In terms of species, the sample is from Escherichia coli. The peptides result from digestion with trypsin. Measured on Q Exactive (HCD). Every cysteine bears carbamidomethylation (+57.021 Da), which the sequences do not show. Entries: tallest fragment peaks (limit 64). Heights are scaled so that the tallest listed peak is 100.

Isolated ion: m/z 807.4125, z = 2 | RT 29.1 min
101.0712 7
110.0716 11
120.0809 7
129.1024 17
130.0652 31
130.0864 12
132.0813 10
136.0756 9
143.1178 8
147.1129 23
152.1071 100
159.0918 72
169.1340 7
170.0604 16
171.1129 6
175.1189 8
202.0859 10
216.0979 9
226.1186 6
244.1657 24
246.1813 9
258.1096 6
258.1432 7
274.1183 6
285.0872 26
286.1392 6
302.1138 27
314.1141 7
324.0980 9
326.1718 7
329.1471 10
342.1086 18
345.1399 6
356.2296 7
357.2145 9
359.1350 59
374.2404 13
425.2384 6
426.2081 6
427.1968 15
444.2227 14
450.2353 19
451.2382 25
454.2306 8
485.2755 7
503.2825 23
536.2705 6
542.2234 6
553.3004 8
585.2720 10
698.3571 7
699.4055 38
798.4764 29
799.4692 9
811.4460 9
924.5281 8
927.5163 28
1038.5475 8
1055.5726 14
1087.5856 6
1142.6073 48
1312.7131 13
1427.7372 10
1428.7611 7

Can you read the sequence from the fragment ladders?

With m/z 807.4125 and charge 2+, the precursor has a neutral mass of 1612.810 Da.

With water plus a proton (19.018) as the starting point, the y ladder from the C-terminus reads:
y1 147.1129: +128.0951 = K
y2 246.1813: +99.0684 = V
y3 374.2404: +128.0591 = Q
y4 503.2825: +129.0421 = E
y? 699.4055: +196.1230 = a gap that may be P + V (this step gives no order)
y? 798.4764: +99.0709 = V
y? 927.5163: +129.0399 = E
y? 1055.5726: +128.0563 = Q
y? 1142.6073: +87.0347 = S
y? 1312.7131: +170.1058 = a gap that may be A + V, or G + L/I (this step gives no order)
y? 1427.7372: +115.0241 = D
Beyond the last y ion, up to the whole peptide (MH+): 186.08 = W

b series | from N-terminus | start H+ (1.007):
b2 302.1138: +301.1065 = a gap that may be D + W (this step gives no order)
b3 359.1350: +57.0212 = G

Joining the ladders at b 359.1350 and y 1142.6073: 113.08 = L/I

Combined: WDGLSQEV[196.1230]EQVK. These steps give only the mass of each gap. L = Leu or Ile.

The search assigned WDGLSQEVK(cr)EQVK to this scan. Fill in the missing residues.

- K(cr): calculated 196.121, observed 196.1230
Peptide mass: 1612.810 Da (calculated).

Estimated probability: 0.99
Identified fragments:
147.11,y1 +K
246.18,y2 +V
374.24,y3 +Q
503.28,y4 +E
699.41,y5 +K(cr)
798.48,y6 +V
927.52,y7 +E
1055.57,y8 +Q
1142.61,y9 +S
1312.71,y11 +GL
1427.74,y12 +D
302.11,b2 +WD
359.14,b3 +G
129.10,y1-H2O
130.09,y1-NH3
356.23,y3-H2O
357.21,y3-NH3
485.28,y4-H2O
1038.55,y8-NH3
274.12,a2
143.12,int(GL-CO)
171.11,int(GL)
216.10,int(SQ)
258.11,int(QE)
258.14,int(GLS)
286.14,int(DGL)
326.17,int(K(cr)E)
345.14,int(SQE)
425.24,int(EVK(cr))
454.23,int(K(cr)EQ)
553.30,int(QEVK(cr))
101.07,imm Q
159.09,imm W